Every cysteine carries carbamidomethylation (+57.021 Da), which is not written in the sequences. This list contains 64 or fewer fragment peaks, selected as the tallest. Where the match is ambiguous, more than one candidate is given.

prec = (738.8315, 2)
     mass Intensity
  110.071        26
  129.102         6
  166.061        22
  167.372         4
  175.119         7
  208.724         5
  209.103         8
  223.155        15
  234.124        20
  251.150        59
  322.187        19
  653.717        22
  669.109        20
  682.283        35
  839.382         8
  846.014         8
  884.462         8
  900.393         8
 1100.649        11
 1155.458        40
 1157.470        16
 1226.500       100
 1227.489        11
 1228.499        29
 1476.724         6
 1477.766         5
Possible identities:
- LHASECQAFEER (90%)
Chemical formula: C61H93N19O22S
Calculated mass: 1475.6463 Da
Mass error: +1.4 ppm
Intensity explained: 60%
Bond coverage: 4 of 11
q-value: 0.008
Neutral mass: 1475.648 Da
Order not fixed by the main ion series: S4-E11
Marked peaks: 1226.500 (y10); 251.150 (b2); 1155.458 (y9); 682.283 (y11++); 110.071 (Imm-H); 322.187 (b3); 223.155 (a2); 209.103 (internal-HA); 175.119 (y1)

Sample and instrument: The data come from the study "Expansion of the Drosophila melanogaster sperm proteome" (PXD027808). The sample was obtained from Drosophila melanogaster. Recorded for this sample: strain: w1118; material: sperm from seminal vesicles; time: 7 days old; medium: cornmeal medium. Enzyme used for proteolysis: trypsin. Spectra from Q Exactive.